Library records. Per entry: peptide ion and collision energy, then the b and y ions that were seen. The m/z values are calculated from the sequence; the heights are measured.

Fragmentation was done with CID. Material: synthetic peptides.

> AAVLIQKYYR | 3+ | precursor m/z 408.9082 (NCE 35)
[
moz=143.081, RelativeIntensity=8, assignment=b2
moz=169.595, RelativeIntensity=1, assignment=y2^2+
moz=175.119, RelativeIntensity=1, assignment=y1
moz=242.150, RelativeIntensity=3, assignment=b3
moz=315.174, RelativeIntensity=1, assignment=y4^2+
moz=338.182, RelativeIntensity=1, assignment=y2
moz=355.234, RelativeIntensity=2, assignment=b4
moz=362.739, RelativeIntensity=1, assignment=b7^2+
moz=379.203, RelativeIntensity=1, assignment=y5^2+
moz=435.745, RelativeIntensity=8, assignment=y6^2+
moz=444.271, RelativeIntensity=1, assignment=b8^2+
moz=468.318, RelativeIntensity=1, assignment=b5
moz=492.287, RelativeIntensity=11, assignment=y7^2+
moz=501.246, RelativeIntensity=1, assignment=y3
moz=541.821, RelativeIntensity=100, assignment=y8^2+
moz=577.340, RelativeIntensity=12, assignment=y9^2+
moz=596.377, RelativeIntensity=1, assignment=b6
moz=629.341, RelativeIntensity=1, assignment=y4
moz=724.472, RelativeIntensity=1, assignment=b7
moz=757.399, RelativeIntensity=1, assignment=y5
moz=870.483, RelativeIntensity=1, assignment=y6
]

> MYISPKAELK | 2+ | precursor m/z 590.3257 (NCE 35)
[
moz=260.197, RelativeIntensity=46, assignment=y2
moz=295.111, RelativeIntensity=49, assignment=b2
moz=343.216, RelativeIntensity=7, assignment=y6^2+
moz=386.732, RelativeIntensity=7, assignment=y7^2+
moz=389.239, RelativeIntensity=2, assignment=y3
moz=396.210, RelativeIntensity=1, assignment=b7^2+
moz=408.195, RelativeIntensity=15, assignment=b3
moz=443.274, RelativeIntensity=23, assignment=y8^2+
moz=460.277, RelativeIntensity=6, assignment=y4
moz=495.227, RelativeIntensity=8, assignment=b4
moz=517.273, RelativeIntensity=1, assignment=b9^2+
moz=524.805, RelativeIntensity=26, assignment=y9^2+
moz=592.280, RelativeIntensity=1, assignment=b5
moz=685.424, RelativeIntensity=57, assignment=y6
moz=720.375, RelativeIntensity=2, assignment=b6
moz=772.456, RelativeIntensity=100, assignment=y7
moz=791.412, RelativeIntensity=2, assignment=b7
moz=885.540, RelativeIntensity=87, assignment=y8
moz=920.455, RelativeIntensity=86, assignment=b8
moz=1033.539, RelativeIntensity=15, assignment=b9
moz=1048.604, RelativeIntensity=12, assignment=y9
]

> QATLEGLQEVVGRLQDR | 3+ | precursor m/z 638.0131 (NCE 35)
[
moz=175.119, RelativeIntensity=1, assignment=y1
moz=200.103, RelativeIntensity=2, assignment=b2
moz=266.148, RelativeIntensity=1, assignment=y4^2+
moz=290.146, RelativeIntensity=1, assignment=y2
moz=301.151, RelativeIntensity=1, assignment=b3
moz=344.198, RelativeIntensity=5, assignment=y5^2+
moz=372.709, RelativeIntensity=5, assignment=y6^2+
moz=414.235, RelativeIntensity=1, assignment=b4
moz=418.204, RelativeIntensity=1, assignment=y3
moz=422.243, RelativeIntensity=4, assignment=y7^2+
moz=471.778, RelativeIntensity=7, assignment=y8^2+
moz=531.289, RelativeIntensity=3, assignment=y4
moz=536.299, RelativeIntensity=9, assignment=y9^2+
moz=543.277, RelativeIntensity=2, assignment=b5
moz=600.299, RelativeIntensity=21, assignment=b6
moz=600.328, RelativeIntensity=21, assignment=y10^2+
moz=656.870, RelativeIntensity=9, assignment=y11^2+
moz=685.381, RelativeIntensity=100, assignment=y12^2+
moz=691.375, RelativeIntensity=1, assignment=b13^2+
moz=713.383, RelativeIntensity=1, assignment=b7
moz=744.411, RelativeIntensity=1, assignment=y6
moz=747.917, RelativeIntensity=1, assignment=b14^2+
moz=749.902, RelativeIntensity=99, assignment=y13^2+
moz=806.444, RelativeIntensity=24, assignment=y14^2+
moz=811.947, RelativeIntensity=1, assignment=b15^2+
moz=841.441, RelativeIntensity=1, assignment=b8
moz=843.480, RelativeIntensity=1, assignment=y7
moz=856.968, RelativeIntensity=85, assignment=y15^2+
moz=869.460, RelativeIntensity=4, assignment=b16^2+
moz=892.487, RelativeIntensity=5, assignment=y16^2+
moz=942.548, RelativeIntensity=1, assignment=y8
moz=970.484, RelativeIntensity=1, assignment=b9
moz=1071.591, RelativeIntensity=1, assignment=y9
]

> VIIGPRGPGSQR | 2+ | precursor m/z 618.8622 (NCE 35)
[
moz=175.119, RelativeIntensity=3, assignment=y1
moz=213.160, RelativeIntensity=18, assignment=b2
moz=301.156, RelativeIntensity=1, assignment=y6^2+
moz=303.178, RelativeIntensity=2, assignment=y2
moz=326.244, RelativeIntensity=3, assignment=b3
moz=347.224, RelativeIntensity=1, assignment=b7^2+
moz=379.207, RelativeIntensity=1, assignment=y7^2+
moz=383.265, RelativeIntensity=4, assignment=b4
moz=390.210, RelativeIntensity=3, assignment=y3
moz=424.261, RelativeIntensity=3, assignment=b9^2+
moz=427.733, RelativeIntensity=6, assignment=y8^2+
moz=447.231, RelativeIntensity=3, assignment=y4
moz=456.244, RelativeIntensity=14, assignment=y9^2+
moz=467.777, RelativeIntensity=2, assignment=b10^2+
moz=480.318, RelativeIntensity=2, assignment=b5
moz=512.786, RelativeIntensity=23, assignment=y10^2+
moz=544.284, RelativeIntensity=22, assignment=y5
moz=569.328, RelativeIntensity=3, assignment=y11^2+
moz=601.305, RelativeIntensity=100, assignment=y6
moz=636.419, RelativeIntensity=19, assignment=b6
moz=693.441, RelativeIntensity=8, assignment=b7
moz=757.406, RelativeIntensity=1, assignment=y7
moz=790.493, RelativeIntensity=2, assignment=b8
moz=847.515, RelativeIntensity=5, assignment=b9
moz=854.459, RelativeIntensity=2, assignment=y8
moz=911.481, RelativeIntensity=3, assignment=y9
moz=934.547, RelativeIntensity=9, assignment=b10
moz=1024.565, RelativeIntensity=2, assignment=y10
moz=1062.605, RelativeIntensity=39, assignment=b11
]

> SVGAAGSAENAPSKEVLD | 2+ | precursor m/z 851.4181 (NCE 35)
[
moz=244.129, RelativeIntensity=1, assignment=b3
moz=247.129, RelativeIntensity=4, assignment=y2
moz=315.166, RelativeIntensity=2, assignment=b4
moz=346.197, RelativeIntensity=2, assignment=y3
moz=386.203, RelativeIntensity=4, assignment=b5
moz=443.225, RelativeIntensity=3, assignment=b6
moz=475.240, RelativeIntensity=3, assignment=y4
moz=530.257, RelativeIntensity=3, assignment=b7
moz=551.275, RelativeIntensity=1, assignment=y10^2+
moz=601.294, RelativeIntensity=5, assignment=b8
moz=603.335, RelativeIntensity=5, assignment=y5
moz=614.302, RelativeIntensity=2, assignment=b14^2+
moz=678.823, RelativeIntensity=65, assignment=b15^2+
moz=690.367, RelativeIntensity=3, assignment=y6
moz=694.339, RelativeIntensity=5, assignment=y14^2+
moz=728.357, RelativeIntensity=100, assignment=b16^2+
moz=730.337, RelativeIntensity=7, assignment=b9
moz=758.368, RelativeIntensity=21, assignment=y16^2+
moz=784.899, RelativeIntensity=79, assignment=b17^2+
moz=787.420, RelativeIntensity=71, assignment=y7
moz=844.380, RelativeIntensity=1, assignment=b10
moz=858.457, RelativeIntensity=5, assignment=y8
moz=915.417, RelativeIntensity=47, assignment=b11
moz=972.500, RelativeIntensity=13, assignment=y9
moz=1012.469, RelativeIntensity=2, assignment=b12
moz=1099.501, RelativeIntensity=5, assignment=b13
moz=1101.542, RelativeIntensity=13, assignment=y10
moz=1172.579, RelativeIntensity=8, assignment=y11
moz=1227.596, RelativeIntensity=8, assignment=b14
moz=1259.611, RelativeIntensity=5, assignment=y12
moz=1316.633, RelativeIntensity=15, assignment=y13
moz=1356.639, RelativeIntensity=12, assignment=b15
moz=1387.670, RelativeIntensity=7, assignment=y14
moz=1455.707, RelativeIntensity=22, assignment=b16
moz=1515.729, RelativeIntensity=2, assignment=y16
moz=1568.792, RelativeIntensity=1, assignment=b17
]

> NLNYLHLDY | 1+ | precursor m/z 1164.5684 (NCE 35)
[
moz=342.177, RelativeIntensity=1, assignment=b3
moz=410.192, RelativeIntensity=1, assignment=y3
moz=505.241, RelativeIntensity=6, assignment=b4
moz=547.251, RelativeIntensity=37, assignment=y4
moz=618.325, RelativeIntensity=8, assignment=b5
moz=660.335, RelativeIntensity=12, assignment=y5
moz=755.383, RelativeIntensity=65, assignment=b6
moz=823.398, RelativeIntensity=15, assignment=y6
moz=868.468, RelativeIntensity=100, assignment=b7
moz=937.441, RelativeIntensity=12, assignment=y7
moz=983.495, RelativeIntensity=80, assignment=b8
moz=1050.526, RelativeIntensity=4, assignment=y8
]

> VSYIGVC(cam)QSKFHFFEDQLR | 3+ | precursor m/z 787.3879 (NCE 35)
[
moz=266.148, RelativeIntensity=1, assignment=y4^2+
moz=288.203, RelativeIntensity=1, assignment=y2
moz=350.171, RelativeIntensity=3, assignment=b3
moz=404.203, RelativeIntensity=1, assignment=y6^2+
moz=416.262, RelativeIntensity=7, assignment=y3
moz=463.255, RelativeIntensity=2, assignment=b4
moz=477.738, RelativeIntensity=1, assignment=y7^2+
moz=520.277, RelativeIntensity=2, assignment=b5
moz=531.289, RelativeIntensity=3, assignment=y4
moz=546.267, RelativeIntensity=3, assignment=y8^2+
moz=619.345, RelativeIntensity=1, assignment=b6
moz=619.801, RelativeIntensity=3, assignment=y9^2+
moz=635.318, RelativeIntensity=1, assignment=b11^2+
moz=660.331, RelativeIntensity=4, assignment=y5
moz=683.849, RelativeIntensity=2, assignment=y10^2+
moz=703.848, RelativeIntensity=5, assignment=b12^2+
moz=727.365, RelativeIntensity=5, assignment=y11^2+
moz=791.394, RelativeIntensity=1, assignment=y12^2+
moz=807.400, RelativeIntensity=12, assignment=y6
moz=850.916, RelativeIntensity=2, assignment=b14^2+
moz=871.409, RelativeIntensity=27, assignment=y13^2+
moz=907.434, RelativeIntensity=1, assignment=b8
moz=915.438, RelativeIntensity=2, assignment=b15^2+
moz=920.944, RelativeIntensity=14, assignment=y14^2+
moz=949.454, RelativeIntensity=100, assignment=y15^2+
moz=954.468, RelativeIntensity=15, assignment=y7
moz=972.951, RelativeIntensity=11, assignment=b16^2+
moz=994.466, RelativeIntensity=1, assignment=b9
moz=1091.527, RelativeIntensity=5, assignment=y8
moz=1093.522, RelativeIntensity=2, assignment=b18^2+
moz=1122.561, RelativeIntensity=2, assignment=b10
moz=1238.595, RelativeIntensity=2, assignment=y9
moz=1269.630, RelativeIntensity=2, assignment=b11
moz=1366.690, RelativeIntensity=1, assignment=y10
moz=1406.688, RelativeIntensity=1, assignment=b12
moz=1453.722, RelativeIntensity=1, assignment=y11
moz=1553.757, RelativeIntensity=1, assignment=b13
moz=1581.781, RelativeIntensity=1, assignment=y12
]

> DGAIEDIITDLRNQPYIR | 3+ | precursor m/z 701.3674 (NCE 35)
[
moz=226.137, RelativeIntensity=1, assignment=y3^2+
moz=244.093, RelativeIntensity=9, assignment=b3
moz=274.663, RelativeIntensity=1, assignment=y4^2+
moz=288.203, RelativeIntensity=1, assignment=y2
moz=357.177, RelativeIntensity=6, assignment=b4
moz=395.714, RelativeIntensity=1, assignment=y6^2+
moz=451.266, RelativeIntensity=1, assignment=y3
moz=473.764, RelativeIntensity=2, assignment=y7^2+
moz=486.219, RelativeIntensity=2, assignment=b5
moz=530.307, RelativeIntensity=9, assignment=y8^2+
moz=548.319, RelativeIntensity=3, assignment=y4
moz=587.820, RelativeIntensity=6, assignment=y9^2+
moz=601.246, RelativeIntensity=2, assignment=b6
moz=638.344, RelativeIntensity=8, assignment=y10^2+
moz=656.841, RelativeIntensity=1, assignment=b12^2+
moz=676.378, RelativeIntensity=1, assignment=y5
moz=694.886, RelativeIntensity=11, assignment=y11^2+
moz=713.862, RelativeIntensity=1, assignment=b13^2+
moz=714.330, RelativeIntensity=2, assignment=b7
moz=751.428, RelativeIntensity=4, assignment=y12^2+
moz=777.892, RelativeIntensity=2, assignment=b14^2+
moz=790.421, RelativeIntensity=2, assignment=y6
moz=808.941, RelativeIntensity=26, assignment=y13^2+
moz=827.415, RelativeIntensity=2, assignment=b8
moz=873.463, RelativeIntensity=100, assignment=y14^2+
moz=928.462, RelativeIntensity=1, assignment=b9
moz=930.005, RelativeIntensity=54, assignment=y15^2+
moz=946.522, RelativeIntensity=1, assignment=y7
moz=965.523, RelativeIntensity=4, assignment=y16^2+
moz=994.034, RelativeIntensity=1, assignment=y17^2+
moz=1043.489, RelativeIntensity=1, assignment=b10
moz=1059.606, RelativeIntensity=1, assignment=y8
moz=1156.573, RelativeIntensity=1, assignment=b11
moz=1174.633, RelativeIntensity=1, assignment=y9
moz=1312.674, RelativeIntensity=1, assignment=b12
moz=1426.717, RelativeIntensity=1, assignment=b13
]

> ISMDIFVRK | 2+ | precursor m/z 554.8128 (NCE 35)
[
moz=201.123, RelativeIntensity=14, assignment=b2
moz=275.179, RelativeIntensity=1, assignment=y4^2+
moz=303.214, RelativeIntensity=14, assignment=y2
moz=331.721, RelativeIntensity=6, assignment=y5^2+
moz=332.164, RelativeIntensity=6, assignment=b3
moz=389.235, RelativeIntensity=6, assignment=y6^2+
moz=402.282, RelativeIntensity=19, assignment=y3
moz=447.191, RelativeIntensity=49, assignment=b4
moz=454.755, RelativeIntensity=83, assignment=y7^2+
moz=481.760, RelativeIntensity=3, assignment=b8^2+
moz=498.271, RelativeIntensity=100, assignment=y8^2+
moz=549.351, RelativeIntensity=55, assignment=y4
moz=560.275, RelativeIntensity=1, assignment=b5
moz=662.435, RelativeIntensity=73, assignment=y5
moz=707.343, RelativeIntensity=6, assignment=b6
moz=777.462, RelativeIntensity=51, assignment=y6
moz=806.412, RelativeIntensity=1, assignment=b7
moz=908.502, RelativeIntensity=43, assignment=y7
moz=962.513, RelativeIntensity=17, assignment=b8
moz=995.534, RelativeIntensity=23, assignment=y8
]

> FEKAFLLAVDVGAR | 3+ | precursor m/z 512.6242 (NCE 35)
[
moz=152.092, RelativeIntensity=1, assignment=y3^2+
moz=175.119, RelativeIntensity=7, assignment=y1
moz=203.110, RelativeIntensity=1, assignment=b3^2+
moz=246.156, RelativeIntensity=9, assignment=y2
moz=259.140, RelativeIntensity=1, assignment=y5^2+
moz=277.118, RelativeIntensity=3, assignment=b2
moz=303.178, RelativeIntensity=60, assignment=y3
moz=308.674, RelativeIntensity=21, assignment=y6^2+
moz=312.163, RelativeIntensity=1, assignment=b5^2+
moz=344.193, RelativeIntensity=15, assignment=y7^2+
moz=368.705, RelativeIntensity=4, assignment=b6^2+
moz=400.735, RelativeIntensity=14, assignment=y8^2+
moz=402.246, RelativeIntensity=72, assignment=y4
moz=405.213, RelativeIntensity=11, assignment=b3
moz=425.247, RelativeIntensity=20, assignment=b7^2+
moz=457.277, RelativeIntensity=2, assignment=y9^2+
moz=460.766, RelativeIntensity=100, assignment=b8^2+
moz=476.250, RelativeIntensity=3, assignment=b4
moz=510.300, RelativeIntensity=1, assignment=b9^2+
moz=517.273, RelativeIntensity=15, assignment=y5
moz=566.330, RelativeIntensity=1, assignment=y11^2+
moz=567.813, RelativeIntensity=61, assignment=b10^2+
moz=616.341, RelativeIntensity=60, assignment=y6
moz=617.348, RelativeIntensity=66, assignment=b11^2+
moz=623.319, RelativeIntensity=4, assignment=b5
moz=630.377, RelativeIntensity=8, assignment=y12^2+
moz=645.858, RelativeIntensity=11, assignment=b12^2+
moz=687.378, RelativeIntensity=32, assignment=y7
moz=694.898, RelativeIntensity=1, assignment=y13^2+
moz=736.403, RelativeIntensity=15, assignment=b6
moz=800.462, RelativeIntensity=3, assignment=y8
moz=849.487, RelativeIntensity=20, assignment=b7
moz=913.547, RelativeIntensity=1, assignment=y9
moz=920.524, RelativeIntensity=31, assignment=b8
moz=1019.592, RelativeIntensity=1, assignment=b9
moz=1134.619, RelativeIntensity=4, assignment=b10
]

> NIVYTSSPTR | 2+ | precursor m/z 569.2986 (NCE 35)
[
moz=175.119, RelativeIntensity=1, assignment=y1
moz=228.134, RelativeIntensity=27, assignment=b2
moz=276.167, RelativeIntensity=1, assignment=y2
moz=324.669, RelativeIntensity=1, assignment=y6^2+
moz=327.203, RelativeIntensity=39, assignment=b3
moz=373.219, RelativeIntensity=13, assignment=y3
moz=406.201, RelativeIntensity=1, assignment=y7^2+
moz=455.735, RelativeIntensity=3, assignment=y8^2+
moz=460.251, RelativeIntensity=20, assignment=y4
moz=490.266, RelativeIntensity=13, assignment=b4
moz=512.277, RelativeIntensity=1, assignment=y9^2+
moz=547.283, RelativeIntensity=17, assignment=y5
moz=591.314, RelativeIntensity=7, assignment=b5
moz=648.331, RelativeIntensity=27, assignment=y6
moz=678.346, RelativeIntensity=7, assignment=b6
moz=765.378, RelativeIntensity=5, assignment=b7
moz=811.394, RelativeIntensity=85, assignment=y7
moz=862.430, RelativeIntensity=1, assignment=b8
moz=910.463, RelativeIntensity=100, assignment=y8
moz=963.478, RelativeIntensity=1, assignment=b9
moz=1023.547, RelativeIntensity=1, assignment=y9
]

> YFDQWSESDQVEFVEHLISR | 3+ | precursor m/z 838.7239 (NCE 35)
[
moz=244.663, RelativeIntensity=1, assignment=y4^2+
moz=262.151, RelativeIntensity=1, assignment=y2
moz=311.139, RelativeIntensity=8, assignment=b2
moz=313.193, RelativeIntensity=1, assignment=y5^2+
moz=375.235, RelativeIntensity=1, assignment=y3
moz=426.166, RelativeIntensity=8, assignment=b3
moz=427.248, RelativeIntensity=2, assignment=y7^2+
moz=488.319, RelativeIntensity=2, assignment=y4
moz=500.782, RelativeIntensity=3, assignment=y8^2+
moz=554.225, RelativeIntensity=6, assignment=b4
moz=565.304, RelativeIntensity=2, assignment=y9^2+
moz=614.838, RelativeIntensity=2, assignment=y10^2+
moz=625.378, RelativeIntensity=4, assignment=y5
moz=678.867, RelativeIntensity=6, assignment=y11^2+
moz=736.381, RelativeIntensity=10, assignment=y12^2+
moz=740.304, RelativeIntensity=19, assignment=b5
moz=754.421, RelativeIntensity=11, assignment=y6
moz=779.897, RelativeIntensity=25, assignment=y13^2+
moz=827.336, RelativeIntensity=11, assignment=b6
moz=844.418, RelativeIntensity=2, assignment=y14^2+
moz=853.489, RelativeIntensity=4, assignment=y7
moz=887.934, RelativeIntensity=100, assignment=y15^2+
moz=956.378, RelativeIntensity=3, assignment=b7
moz=980.974, RelativeIntensity=79, assignment=y16^2+
moz=1000.557, RelativeIntensity=6, assignment=y8
moz=1013.926, RelativeIntensity=1, assignment=b16^2+
moz=1043.411, RelativeIntensity=3, assignment=b8
moz=1045.003, RelativeIntensity=10, assignment=y17^2+
moz=1070.468, RelativeIntensity=1, assignment=b17^2+
moz=1102.516, RelativeIntensity=95, assignment=y18^2+
moz=1127.010, RelativeIntensity=1, assignment=b18^2+
moz=1129.600, RelativeIntensity=5, assignment=y9
moz=1158.438, RelativeIntensity=2, assignment=b9
moz=1170.526, RelativeIntensity=3, assignment=b19^2+
moz=1176.051, RelativeIntensity=2, assignment=y19^2+
moz=1228.668, RelativeIntensity=1, assignment=y10
moz=1286.496, RelativeIntensity=1, assignment=b10
moz=1356.727, RelativeIntensity=1, assignment=y11
moz=1471.754, RelativeIntensity=1, assignment=y12
moz=1514.607, RelativeIntensity=1, assignment=b12
moz=1558.786, RelativeIntensity=1, assignment=y13
moz=1661.675, RelativeIntensity=1, assignment=b13
moz=1889.786, RelativeIntensity=1, assignment=b15
]

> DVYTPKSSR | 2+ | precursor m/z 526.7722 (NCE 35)
[
moz=175.119, RelativeIntensity=1, assignment=y1
moz=215.103, RelativeIntensity=9, assignment=b2
moz=239.143, RelativeIntensity=1, assignment=y4^2+
moz=262.151, RelativeIntensity=1, assignment=y2
moz=287.669, RelativeIntensity=10, assignment=y5^2+
moz=338.193, RelativeIntensity=12, assignment=y6^2+
moz=349.183, RelativeIntensity=7, assignment=y3
moz=378.166, RelativeIntensity=12, assignment=b3
moz=419.725, RelativeIntensity=34, assignment=y7^2+
moz=469.259, RelativeIntensity=19, assignment=y8^2+
moz=477.278, RelativeIntensity=4, assignment=y4
moz=479.214, RelativeIntensity=14, assignment=b4
moz=574.331, RelativeIntensity=100, assignment=y5
moz=576.266, RelativeIntensity=1, assignment=b5
moz=675.378, RelativeIntensity=37, assignment=y6
moz=704.361, RelativeIntensity=1, assignment=b6
moz=791.393, RelativeIntensity=1, assignment=b7
moz=838.442, RelativeIntensity=35, assignment=y7
moz=878.425, RelativeIntensity=1, assignment=b8
moz=937.510, RelativeIntensity=1, assignment=y8
]

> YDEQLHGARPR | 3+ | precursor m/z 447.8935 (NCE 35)
[
moz=175.119, RelativeIntensity=1, assignment=y1
moz=214.640, RelativeIntensity=1, assignment=y3^2+
moz=250.159, RelativeIntensity=1, assignment=y4^2+
moz=272.172, RelativeIntensity=1, assignment=y2
moz=279.098, RelativeIntensity=36, assignment=b2
moz=347.199, RelativeIntensity=26, assignment=y6^2+
moz=393.674, RelativeIntensity=9, assignment=b6^2+
moz=403.741, RelativeIntensity=20, assignment=y7^2+
moz=408.140, RelativeIntensity=4, assignment=b3
moz=428.273, RelativeIntensity=1, assignment=y3
moz=457.704, RelativeIntensity=1, assignment=b8^2+
moz=467.770, RelativeIntensity=23, assignment=y8^2+
moz=499.310, RelativeIntensity=1, assignment=y4
moz=532.291, RelativeIntensity=93, assignment=y9^2+
moz=535.754, RelativeIntensity=1, assignment=b9^2+
moz=536.199, RelativeIntensity=2, assignment=b4
moz=556.331, RelativeIntensity=1, assignment=y5
moz=584.281, RelativeIntensity=1, assignment=b10^2+
moz=589.805, RelativeIntensity=100, assignment=y10^2+
moz=649.283, RelativeIntensity=1, assignment=b5
moz=693.390, RelativeIntensity=1, assignment=y6
moz=786.342, RelativeIntensity=2, assignment=b6
moz=806.474, RelativeIntensity=1, assignment=y7
moz=843.363, RelativeIntensity=1, assignment=b7
moz=914.400, RelativeIntensity=1, assignment=b8
]